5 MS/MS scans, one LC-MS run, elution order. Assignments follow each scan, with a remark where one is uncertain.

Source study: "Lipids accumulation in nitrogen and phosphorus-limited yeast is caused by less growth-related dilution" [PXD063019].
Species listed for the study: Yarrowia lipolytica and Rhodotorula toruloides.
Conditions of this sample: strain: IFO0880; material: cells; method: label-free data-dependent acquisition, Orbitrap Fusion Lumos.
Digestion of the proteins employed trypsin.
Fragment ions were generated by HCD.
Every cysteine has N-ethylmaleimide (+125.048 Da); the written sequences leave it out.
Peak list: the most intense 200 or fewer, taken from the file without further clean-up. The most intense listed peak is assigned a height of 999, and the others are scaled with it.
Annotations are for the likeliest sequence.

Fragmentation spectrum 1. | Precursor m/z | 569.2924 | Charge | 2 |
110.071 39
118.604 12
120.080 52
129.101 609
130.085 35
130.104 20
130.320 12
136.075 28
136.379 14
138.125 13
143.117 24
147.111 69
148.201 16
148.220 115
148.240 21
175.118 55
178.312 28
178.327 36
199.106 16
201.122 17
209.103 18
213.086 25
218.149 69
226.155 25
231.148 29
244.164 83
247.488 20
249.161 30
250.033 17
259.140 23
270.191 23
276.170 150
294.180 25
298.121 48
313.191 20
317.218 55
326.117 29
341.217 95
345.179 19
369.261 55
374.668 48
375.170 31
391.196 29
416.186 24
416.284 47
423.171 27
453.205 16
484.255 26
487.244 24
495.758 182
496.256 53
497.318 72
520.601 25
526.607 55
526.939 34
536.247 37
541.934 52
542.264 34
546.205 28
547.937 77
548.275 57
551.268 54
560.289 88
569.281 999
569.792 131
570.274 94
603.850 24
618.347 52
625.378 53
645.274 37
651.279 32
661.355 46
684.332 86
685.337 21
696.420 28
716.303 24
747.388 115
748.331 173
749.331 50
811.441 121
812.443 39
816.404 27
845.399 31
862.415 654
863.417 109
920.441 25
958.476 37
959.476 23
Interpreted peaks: 147.111 = y(1) +K; 218.149 = y(2) +A; 317.218 = y(3) +V; 416.284 = y(4) +V; 618.347 = y(6) +SD; 747.388 = y(7) +E; 862.415 = y(8) +D; 495.758 = y(9)++ +K; 276.170 = b(2) +FK; 391.196 = b(3) +D; 920.441 = b(8); 129.101 = y(1)-H2O; 130.085 = y(1)-NH3; 201.122 = y(2)-NH3; 845.399 = y(8)-NH3; 259.140 = b(2)-NH3; 560.289 = precursor-H2O++; 120.080 = Imm-F; 130.104 = y(1)-H2O isotope; 496.256 = y(9)++ isotope; 863.417 = y(8) isotope
Ranked matches:
  FKDESDVVAK | 99%
Chemical formula: C50H80N12O18
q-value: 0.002

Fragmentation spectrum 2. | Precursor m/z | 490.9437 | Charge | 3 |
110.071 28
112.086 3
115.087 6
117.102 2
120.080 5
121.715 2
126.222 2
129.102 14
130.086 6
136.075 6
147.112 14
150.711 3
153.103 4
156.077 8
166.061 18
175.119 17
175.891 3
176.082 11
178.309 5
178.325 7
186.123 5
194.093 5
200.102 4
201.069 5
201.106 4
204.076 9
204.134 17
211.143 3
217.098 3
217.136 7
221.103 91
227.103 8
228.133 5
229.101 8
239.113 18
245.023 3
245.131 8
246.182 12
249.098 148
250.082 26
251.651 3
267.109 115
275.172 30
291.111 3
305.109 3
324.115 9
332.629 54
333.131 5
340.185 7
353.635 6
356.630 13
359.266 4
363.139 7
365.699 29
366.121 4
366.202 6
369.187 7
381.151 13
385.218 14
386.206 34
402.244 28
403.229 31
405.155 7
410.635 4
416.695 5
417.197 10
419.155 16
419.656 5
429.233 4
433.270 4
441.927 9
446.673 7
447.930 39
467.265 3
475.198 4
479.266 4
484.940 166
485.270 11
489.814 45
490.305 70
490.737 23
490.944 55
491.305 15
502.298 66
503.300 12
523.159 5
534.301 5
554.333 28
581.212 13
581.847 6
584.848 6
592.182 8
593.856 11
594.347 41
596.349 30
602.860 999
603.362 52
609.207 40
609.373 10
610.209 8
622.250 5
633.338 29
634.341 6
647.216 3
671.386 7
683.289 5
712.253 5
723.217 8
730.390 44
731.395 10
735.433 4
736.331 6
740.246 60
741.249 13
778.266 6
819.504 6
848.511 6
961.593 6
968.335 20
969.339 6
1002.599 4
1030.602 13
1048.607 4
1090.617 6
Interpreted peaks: 175.119 = y(1) +R; 596.349 = y(5); 433.270 = y(7)++ +LR; 554.333 = y(9)++ +EL; 602.860 = y(10)++ +P; 402.244 = y(10)+++; 671.386 = y(11)++ +H; 447.930 = y(11)+++; 267.109 = b(2) +EH; 369.187 = y(3)-NH3; 848.511 = y(7)-NH3; 961.593 = y(8)-NH3; 593.856 = y(10)-H2O++; 594.347 = y(10)-NH3++; 249.098 = b(2)-H2O; 429.233 = b(7)-H2O++; 534.301 = b(9)-H2O++; 239.113 = a(2); 484.940 = precursor-H2O+++; 490.944 = precursor+++; 211.143 = int PL; 227.103 = int PE; 340.185 = int PEL; 609.373 = int PELLR; 110.071 = Imm-H; 112.086 = Imm-R-NH3; 485.270 = precursor-H2O+++ isotope; 603.362 = y(10)++ isotope
Ranked matches:
  EHPELLRPLPNR | 85%
Chemical formula: C65H107N21O18
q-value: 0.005
Probably mixed in: NEHCMPMVQAGK, charge 3, m/z 490.55; its peaks: 147.112 = y(1); 204.134 = y(2); 275.172 = y(3); 381.151 = b(3); 403.229 = y(4); 502.298 = y(5); 609.207 = b(4); 633.338 = y(6); 730.390 = y(7); 740.246 = b(5); 968.335 = b(7)

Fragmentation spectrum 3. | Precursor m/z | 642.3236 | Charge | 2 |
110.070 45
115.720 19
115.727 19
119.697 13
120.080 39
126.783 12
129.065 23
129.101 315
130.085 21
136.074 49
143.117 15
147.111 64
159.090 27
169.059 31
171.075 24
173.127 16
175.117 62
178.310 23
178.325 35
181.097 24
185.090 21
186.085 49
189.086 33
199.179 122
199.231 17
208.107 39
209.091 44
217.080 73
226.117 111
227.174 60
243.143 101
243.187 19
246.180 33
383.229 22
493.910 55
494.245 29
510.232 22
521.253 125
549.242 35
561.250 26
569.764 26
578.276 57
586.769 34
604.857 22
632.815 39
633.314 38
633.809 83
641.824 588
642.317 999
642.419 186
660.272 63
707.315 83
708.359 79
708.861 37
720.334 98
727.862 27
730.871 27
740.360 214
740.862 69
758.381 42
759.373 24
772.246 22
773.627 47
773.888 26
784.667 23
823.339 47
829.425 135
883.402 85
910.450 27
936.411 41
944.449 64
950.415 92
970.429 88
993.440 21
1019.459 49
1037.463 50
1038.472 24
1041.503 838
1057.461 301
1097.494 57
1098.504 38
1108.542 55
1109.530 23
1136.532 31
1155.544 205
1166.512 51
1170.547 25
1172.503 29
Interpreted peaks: 175.117 = y(1) +R; 758.381 = y(5); 829.425 = y(6) +A; 944.449 = y(7) +D; 1041.503 = y(8) +P; 521.253 = y(8)++; 1155.544 = y(9) +N; 578.276 = y(9)++; 243.143 = b(2) +KN; 1109.530 = b(9); 569.764 = y(9)-NH3++; 226.117 = b(2)-NH3; 633.809 = precursor-NH3++
Ranked matches:
  KNPDACELLR | 95%
Chemical formula: C54H90N16O18S
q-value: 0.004

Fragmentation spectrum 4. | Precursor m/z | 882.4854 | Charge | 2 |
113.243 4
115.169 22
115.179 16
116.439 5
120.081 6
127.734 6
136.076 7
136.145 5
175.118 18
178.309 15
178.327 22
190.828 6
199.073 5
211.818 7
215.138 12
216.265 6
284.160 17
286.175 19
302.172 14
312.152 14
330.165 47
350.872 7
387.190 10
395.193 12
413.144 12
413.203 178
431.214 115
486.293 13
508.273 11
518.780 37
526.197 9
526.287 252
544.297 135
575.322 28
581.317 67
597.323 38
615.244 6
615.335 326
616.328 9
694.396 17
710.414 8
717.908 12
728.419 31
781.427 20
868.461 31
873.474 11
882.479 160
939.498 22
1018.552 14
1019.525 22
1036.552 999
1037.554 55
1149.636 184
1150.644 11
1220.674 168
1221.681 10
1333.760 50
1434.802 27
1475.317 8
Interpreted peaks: 175.118 = y(1) +R; 1036.552 = y(9); 518.780 = y(9)++; 1149.636 = y(10) +I; 575.322 = y(10)++; 615.335 = b(6); 728.419 = b(7) +I; 1019.525 = y(9)-NH3; 597.323 = b(6)-H2O; 710.414 = b(7)-H2O; 873.474 = precursor-H2O++; 215.138 = int IT; 284.160 = int SIT-H2O; 302.172 = int SIT; 136.076 = Imm-Y; 1037.554 = y(9) isotope; 1150.644 = y(10) isotope
Ranked matches:
  LISDVSITGRAEYALR | 60%

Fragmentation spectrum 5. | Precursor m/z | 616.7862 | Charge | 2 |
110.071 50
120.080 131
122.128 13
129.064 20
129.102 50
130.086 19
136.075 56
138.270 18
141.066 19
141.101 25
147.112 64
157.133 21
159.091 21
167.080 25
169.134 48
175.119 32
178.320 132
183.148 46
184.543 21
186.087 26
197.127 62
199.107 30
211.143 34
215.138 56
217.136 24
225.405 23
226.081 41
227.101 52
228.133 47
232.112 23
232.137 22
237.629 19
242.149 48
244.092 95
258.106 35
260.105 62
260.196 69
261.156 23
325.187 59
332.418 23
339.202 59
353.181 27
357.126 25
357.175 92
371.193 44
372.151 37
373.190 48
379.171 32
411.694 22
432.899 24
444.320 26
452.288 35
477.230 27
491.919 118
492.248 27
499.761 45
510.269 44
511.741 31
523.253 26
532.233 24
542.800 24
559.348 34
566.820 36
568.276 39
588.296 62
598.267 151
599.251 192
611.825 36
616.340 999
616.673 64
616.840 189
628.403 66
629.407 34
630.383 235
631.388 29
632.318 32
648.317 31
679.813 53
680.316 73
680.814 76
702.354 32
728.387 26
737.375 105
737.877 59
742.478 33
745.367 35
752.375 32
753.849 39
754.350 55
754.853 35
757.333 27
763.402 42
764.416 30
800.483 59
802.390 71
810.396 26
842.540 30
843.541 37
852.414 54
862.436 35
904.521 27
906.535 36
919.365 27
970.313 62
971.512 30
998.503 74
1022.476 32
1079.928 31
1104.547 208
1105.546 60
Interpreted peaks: no assignments
Ranked matches: unknown